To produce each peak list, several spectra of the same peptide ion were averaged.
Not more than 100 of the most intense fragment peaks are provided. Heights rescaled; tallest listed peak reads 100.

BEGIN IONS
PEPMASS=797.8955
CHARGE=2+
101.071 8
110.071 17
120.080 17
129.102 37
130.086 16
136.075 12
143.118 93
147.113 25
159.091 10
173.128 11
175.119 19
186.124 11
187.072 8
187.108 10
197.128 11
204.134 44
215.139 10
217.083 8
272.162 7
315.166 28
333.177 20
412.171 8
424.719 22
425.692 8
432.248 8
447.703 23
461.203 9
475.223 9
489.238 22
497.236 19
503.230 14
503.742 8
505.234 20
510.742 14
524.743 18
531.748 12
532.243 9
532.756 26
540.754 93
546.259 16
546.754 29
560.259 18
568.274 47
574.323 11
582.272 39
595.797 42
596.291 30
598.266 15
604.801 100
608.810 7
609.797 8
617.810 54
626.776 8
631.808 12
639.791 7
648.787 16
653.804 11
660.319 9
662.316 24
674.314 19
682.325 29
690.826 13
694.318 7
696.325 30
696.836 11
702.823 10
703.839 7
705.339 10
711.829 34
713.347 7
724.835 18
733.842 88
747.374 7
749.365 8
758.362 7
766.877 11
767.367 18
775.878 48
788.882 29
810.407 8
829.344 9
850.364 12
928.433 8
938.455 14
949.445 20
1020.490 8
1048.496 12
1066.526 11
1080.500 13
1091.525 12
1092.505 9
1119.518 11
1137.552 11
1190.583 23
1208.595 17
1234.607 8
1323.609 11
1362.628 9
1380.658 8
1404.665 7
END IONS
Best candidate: GLTDAAQQVVAAVEGK + a potassium ion in place of a proton (+37.956 Da) (site open) (prob. 0.99)
Protein: Succinate--CoA ligase [ADP-forming] subunit beta (sucC, P0A836); Residues: 373-388; Species: Escherichia coli
Peak identities: 147.113 y1; 204.134 y2; 810.407 y8; 938.455 y9; 1066.526 y10; 1137.552 y11; 1208.595 y12; 604.801 y12^2; 1323.609 y13; 662.316 y13^2; 272.162 b3; 129.102 y1-H2O; 130.086 y1-NH3; 186.124 y2-H2O; 187.108 y2-NH3; 694.318 y7-NH3; 1048.496 y10-H2O; 524.743 y10-H2O^2; 1119.518 y11-H2O; 560.259 y11-H2O^2; 1190.583 y12-H2O; 595.797 y12-H2O^2; 596.291 y12-NH3^2; 653.804 y13-NH3^2; 703.839 y14-H2O^2; 767.367 b8-H2O; 143.118 a2; 788.882 prec-H2O^2; 101.071 immonium Q

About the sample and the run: The material is from Escherichia coli. Ion dissociation was performed by HCD.